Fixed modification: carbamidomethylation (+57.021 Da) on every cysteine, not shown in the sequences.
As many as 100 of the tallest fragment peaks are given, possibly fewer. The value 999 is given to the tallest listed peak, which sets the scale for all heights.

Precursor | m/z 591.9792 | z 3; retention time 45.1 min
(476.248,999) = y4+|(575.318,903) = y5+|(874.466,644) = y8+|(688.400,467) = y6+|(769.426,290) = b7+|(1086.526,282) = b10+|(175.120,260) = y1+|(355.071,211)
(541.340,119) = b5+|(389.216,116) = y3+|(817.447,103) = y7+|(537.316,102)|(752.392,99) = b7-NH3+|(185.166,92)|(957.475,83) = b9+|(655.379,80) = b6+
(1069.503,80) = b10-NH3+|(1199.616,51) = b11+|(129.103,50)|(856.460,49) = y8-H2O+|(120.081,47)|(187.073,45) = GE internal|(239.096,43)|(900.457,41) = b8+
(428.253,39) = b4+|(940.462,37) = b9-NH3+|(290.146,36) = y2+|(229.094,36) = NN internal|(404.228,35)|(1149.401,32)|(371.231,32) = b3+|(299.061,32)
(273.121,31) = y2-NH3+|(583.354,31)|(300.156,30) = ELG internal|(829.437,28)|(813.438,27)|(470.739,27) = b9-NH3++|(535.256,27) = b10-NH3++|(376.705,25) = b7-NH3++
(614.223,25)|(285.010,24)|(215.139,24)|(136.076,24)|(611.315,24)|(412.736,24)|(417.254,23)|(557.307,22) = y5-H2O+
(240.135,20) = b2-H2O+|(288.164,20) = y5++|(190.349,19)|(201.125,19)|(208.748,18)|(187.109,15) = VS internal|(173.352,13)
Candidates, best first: {"KELGINNMGELVSVDR": 0.99}
Modifications: none; Theoretical neutral mass: 1772.9091 Da; Bond coverage: 13 of 15; Protein's organism: Homo sapiens; Stretches of unproven order: K1-L3

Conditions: Organism of origin: Homo sapiens. Tandem mass spectra were obtained by HCD.